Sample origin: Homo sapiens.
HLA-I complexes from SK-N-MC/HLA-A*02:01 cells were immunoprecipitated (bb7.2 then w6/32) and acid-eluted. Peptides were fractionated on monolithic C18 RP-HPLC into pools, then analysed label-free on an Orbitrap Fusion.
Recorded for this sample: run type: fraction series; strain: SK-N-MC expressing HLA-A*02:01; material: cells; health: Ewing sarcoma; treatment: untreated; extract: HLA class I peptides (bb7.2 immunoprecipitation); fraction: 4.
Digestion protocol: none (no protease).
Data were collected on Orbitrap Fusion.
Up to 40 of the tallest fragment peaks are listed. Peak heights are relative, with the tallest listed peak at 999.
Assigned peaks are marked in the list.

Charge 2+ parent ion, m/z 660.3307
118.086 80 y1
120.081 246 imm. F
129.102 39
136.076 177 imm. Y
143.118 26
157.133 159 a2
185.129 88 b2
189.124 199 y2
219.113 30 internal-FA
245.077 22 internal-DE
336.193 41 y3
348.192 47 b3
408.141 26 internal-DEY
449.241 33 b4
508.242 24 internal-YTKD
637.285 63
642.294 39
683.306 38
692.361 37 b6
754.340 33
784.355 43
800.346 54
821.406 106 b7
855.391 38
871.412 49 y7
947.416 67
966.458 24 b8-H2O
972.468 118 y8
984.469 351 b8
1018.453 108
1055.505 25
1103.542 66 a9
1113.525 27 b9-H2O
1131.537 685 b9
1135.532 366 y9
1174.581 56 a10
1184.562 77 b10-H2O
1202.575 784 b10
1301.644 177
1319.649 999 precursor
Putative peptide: ALYTKDEYFAV
How sure: 99%
Formula: C63H90N12O19
Calculated monoisotopic mass: 1318.6445 Da
Precursor error: +1.8 ppm
Share of listed intensity explained: 87%
Cleavages seen: 8 of 10
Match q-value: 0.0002
Protein: Insulin receptor substrate 2 (IRS2, Q9Y4H2)
Position in protein: 114-124
Precursor neutral mass: 1318.647 Da
Stretches of unproven order: A1-L2, K5-D6